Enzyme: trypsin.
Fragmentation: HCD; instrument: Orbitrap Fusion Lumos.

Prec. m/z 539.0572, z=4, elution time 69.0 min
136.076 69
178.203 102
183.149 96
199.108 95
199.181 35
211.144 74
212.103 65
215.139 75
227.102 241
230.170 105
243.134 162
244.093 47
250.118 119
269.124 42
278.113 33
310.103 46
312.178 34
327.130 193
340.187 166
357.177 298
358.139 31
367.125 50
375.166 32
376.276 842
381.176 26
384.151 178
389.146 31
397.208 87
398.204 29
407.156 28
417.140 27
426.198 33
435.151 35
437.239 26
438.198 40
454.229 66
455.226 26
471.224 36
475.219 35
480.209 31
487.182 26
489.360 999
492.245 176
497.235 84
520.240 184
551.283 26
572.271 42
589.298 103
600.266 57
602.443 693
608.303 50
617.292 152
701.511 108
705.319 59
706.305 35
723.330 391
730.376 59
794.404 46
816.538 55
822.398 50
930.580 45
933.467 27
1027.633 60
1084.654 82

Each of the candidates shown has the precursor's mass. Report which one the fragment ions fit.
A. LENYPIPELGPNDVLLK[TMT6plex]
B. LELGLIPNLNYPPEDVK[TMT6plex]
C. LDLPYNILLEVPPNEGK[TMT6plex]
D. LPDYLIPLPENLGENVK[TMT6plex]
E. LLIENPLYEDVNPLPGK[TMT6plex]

Answer: A, LENYPIPELGPNDVLLK[TMT6plex].

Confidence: 0.99
Marked peaks:
136.076  immonium Y
183.149  int. PI-CO
199.108  int. PE-CO
211.144  int. PI
212.103  int. PN
215.139  a2
227.102  int. PE
230.170  cleaved tag
243.134  b2
244.093  int. EN
250.118  int. NY-CO
269.124  int. GPN
278.113  int. NY
327.130  int. PND
340.187  int. IPE
357.177  b3
375.166  int. NYP
376.276  y1
384.151  int. GPND
389.146  int. ENY-H2O
397.208  int. PELG
407.156  int. ENY
426.198  int. PNDV
437.239  int. PIPE
489.360  y2
492.245  a4
520.240  b4
589.298  a5
600.266  b5-NH3
602.443  y3
608.303  int. PELGPN
617.292  b5
701.511  y4
730.376  b6
816.538  y5
930.580  y6
1027.633  y7
1084.654  y8